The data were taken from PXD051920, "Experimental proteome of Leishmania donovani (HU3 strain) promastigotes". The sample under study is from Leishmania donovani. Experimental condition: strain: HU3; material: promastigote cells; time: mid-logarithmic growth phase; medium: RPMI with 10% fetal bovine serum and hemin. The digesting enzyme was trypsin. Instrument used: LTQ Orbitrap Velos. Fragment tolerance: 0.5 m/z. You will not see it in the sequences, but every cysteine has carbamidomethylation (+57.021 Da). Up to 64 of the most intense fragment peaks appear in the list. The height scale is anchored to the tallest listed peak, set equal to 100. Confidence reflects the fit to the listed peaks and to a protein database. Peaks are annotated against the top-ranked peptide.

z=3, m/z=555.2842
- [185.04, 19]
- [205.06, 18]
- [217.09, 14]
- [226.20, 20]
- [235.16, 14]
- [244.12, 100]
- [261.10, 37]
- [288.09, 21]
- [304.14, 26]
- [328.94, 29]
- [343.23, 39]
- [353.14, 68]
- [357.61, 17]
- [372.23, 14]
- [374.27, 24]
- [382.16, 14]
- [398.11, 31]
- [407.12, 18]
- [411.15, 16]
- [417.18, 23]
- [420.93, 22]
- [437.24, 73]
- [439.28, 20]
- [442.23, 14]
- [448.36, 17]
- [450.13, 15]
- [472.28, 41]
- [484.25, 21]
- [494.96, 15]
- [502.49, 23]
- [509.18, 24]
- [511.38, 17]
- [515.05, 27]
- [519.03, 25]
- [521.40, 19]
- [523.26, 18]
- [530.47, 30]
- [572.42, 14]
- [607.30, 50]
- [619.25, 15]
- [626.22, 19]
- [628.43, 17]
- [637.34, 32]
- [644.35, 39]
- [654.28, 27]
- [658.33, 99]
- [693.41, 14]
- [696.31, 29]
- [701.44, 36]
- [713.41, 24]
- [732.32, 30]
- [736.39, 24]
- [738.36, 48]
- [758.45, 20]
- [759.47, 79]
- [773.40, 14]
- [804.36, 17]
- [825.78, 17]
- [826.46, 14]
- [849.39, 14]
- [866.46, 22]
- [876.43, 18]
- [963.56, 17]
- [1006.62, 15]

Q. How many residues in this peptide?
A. 15 amino acid residues.

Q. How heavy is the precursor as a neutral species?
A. First m/z − 1.00728, then × 3: 1662.831 Da.

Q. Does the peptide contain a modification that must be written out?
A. No, there is none to report.

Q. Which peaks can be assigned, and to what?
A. y3 at 343.23; y4 at 472.28; y5 at 658.33; y8 at 963.56; b6 at 644.35; b7 at 701.44; b8 at 758.45; b10 at 1006.62; y2-H2O or b2-H2O at 226.20; y2 or b2 at 244.12; y6 or b14²⁺ at 759.47

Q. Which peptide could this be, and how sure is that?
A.
  KDELGTGGFTWEVPK 0.99

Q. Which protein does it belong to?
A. S-adenosylmethionine synthase (CGC20_6065, A0A504X261), residues 374 to 388 (shared; other genes: 4).

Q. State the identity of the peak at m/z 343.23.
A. The ion at m/z 343.23 is y3, corresponding to the last 3 residues (VPK), charge 1+.

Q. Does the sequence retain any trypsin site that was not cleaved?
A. Total missed: 1 (after K1).